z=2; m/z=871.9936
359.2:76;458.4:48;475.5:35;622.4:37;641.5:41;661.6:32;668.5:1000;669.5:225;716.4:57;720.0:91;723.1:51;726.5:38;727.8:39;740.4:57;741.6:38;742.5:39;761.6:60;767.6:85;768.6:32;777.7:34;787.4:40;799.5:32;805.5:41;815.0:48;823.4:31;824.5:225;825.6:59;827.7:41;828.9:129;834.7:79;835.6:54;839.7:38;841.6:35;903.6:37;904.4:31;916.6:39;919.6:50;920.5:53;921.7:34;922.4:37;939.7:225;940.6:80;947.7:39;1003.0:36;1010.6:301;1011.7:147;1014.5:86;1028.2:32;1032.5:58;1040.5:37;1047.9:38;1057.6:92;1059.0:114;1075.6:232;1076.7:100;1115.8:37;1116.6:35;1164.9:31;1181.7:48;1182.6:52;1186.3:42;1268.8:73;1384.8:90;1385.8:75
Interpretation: FDVLSK(+43.01)ADGVPLVAIR
Certainty: 90%
Other possibilities: -
Mods: carbamylation on K6 | Molecular formula: C79H131N21O23 | Cleavages seen: 9 of 15 | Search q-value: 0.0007 | Measured neutral mass: 1741.973 Da | Residues the ladder does not order: F1-L4, P11-L12, A14-R16
Explained peaks:
359.2: y3
458.4: y4
668.5: y6
669.5: y6 iso1
716.4: b6-NH3
767.6: y7
768.6: y7 iso1
787.4: b7-NH3
824.5: y8
825.6: y8 iso1
919.6: b8
939.7: y9
940.6: y9 iso1
1010.6: y10
1011.7: y10 iso1
1057.6: b10-H2O
1075.6: b10
1076.7: b10 iso1
1181.7: y11
1268.8: y12
1384.8: b13
1385.8: b13 iso1

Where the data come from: Species listed for the study: Triticum aestivum and [Pennisetum] glaucum subsp. monodii. The sample: extract: total protein, SDS-PAGE pre-fractionated, in-gel tryptic digest. Protein cleavage by trypsin. Instrument and fragmentation method: LTQ Orbitrap Elite, CID. Fragment m/z values are accurate only to about 0.5.